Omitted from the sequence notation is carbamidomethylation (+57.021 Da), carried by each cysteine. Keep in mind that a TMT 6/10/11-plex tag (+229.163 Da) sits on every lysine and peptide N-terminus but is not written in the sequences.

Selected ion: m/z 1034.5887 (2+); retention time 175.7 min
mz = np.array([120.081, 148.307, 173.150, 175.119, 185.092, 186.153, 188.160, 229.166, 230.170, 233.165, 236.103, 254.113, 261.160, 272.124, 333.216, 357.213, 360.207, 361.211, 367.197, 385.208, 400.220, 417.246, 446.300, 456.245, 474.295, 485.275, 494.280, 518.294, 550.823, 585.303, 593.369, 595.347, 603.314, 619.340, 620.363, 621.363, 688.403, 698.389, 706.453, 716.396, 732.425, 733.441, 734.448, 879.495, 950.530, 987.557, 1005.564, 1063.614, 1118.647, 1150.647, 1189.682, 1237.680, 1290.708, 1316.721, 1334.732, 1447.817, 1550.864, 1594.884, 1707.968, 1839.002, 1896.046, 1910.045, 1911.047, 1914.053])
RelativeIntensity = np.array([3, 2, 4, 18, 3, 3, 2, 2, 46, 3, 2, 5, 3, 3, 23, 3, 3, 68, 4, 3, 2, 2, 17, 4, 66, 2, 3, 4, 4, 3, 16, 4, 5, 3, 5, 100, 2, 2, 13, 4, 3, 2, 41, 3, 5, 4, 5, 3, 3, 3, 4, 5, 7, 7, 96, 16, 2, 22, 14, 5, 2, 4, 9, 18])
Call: MIFIPSSIAFLTTLER, probability 99%
Formula: C94[13C]4H159N20[15N]O25S; Precursor error: -0.6 ppm; Cleavages seen: 14 of 15; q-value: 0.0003; Protein match: Estradiol 17-beta-dehydrogenase 11 (HSD17B11, Q8NBQ5); Residues: 256-271; Observed mass: 2067.163 Da
Interpreted peaks:
175.119: y_1 +R
417.246: y_3 +LE
518.294: y_4 +T
619.340: y_5 +T
732.425: y_6 +L
879.495: y_7 +F
950.530: y_8 +A
1063.614: y_9 +I
1150.647: y_10 +S
1237.680: y_11 +S
1334.732: y_12 +P
1447.817: y_13 +I
1594.884: y_14 +F
1707.968: y_15 +I
361.211: b_1 +M
474.295: b_2 +I
621.363: b_3 +F
734.448: b_4 +I
1005.564: b_7 +PSS
1118.647: b_8 +I
1189.682: b_9 +A
400.220: y_3-NH3
1316.721: y_12-H2O
987.557: b_7-H2O
333.216: a_1
446.300: a_2
593.369: a_3
706.453: a_4
185.092: int. PS
233.165: int. IF-CO
254.113: int. PSS-H2O
261.160: int. IF
272.124: int. PSS
385.208: int. IPSS
456.245: int. PSSIA
603.314: int. PSSIAF
120.081: F immonium
230.170: tag ion

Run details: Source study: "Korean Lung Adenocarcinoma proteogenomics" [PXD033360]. Sampled organism(s): Homo sapiens. Conditions of this sample: material: lung tissue; clinical group: never-smoker lung adenocarcinoma without EGFR or ALK alteration; extract: tryptic peptides, high-pH reversed-phase fraction, global proteome; fraction: 10. enzyme=trypsin. The spectra come from Q Exactive, and fragmentation was by HCD.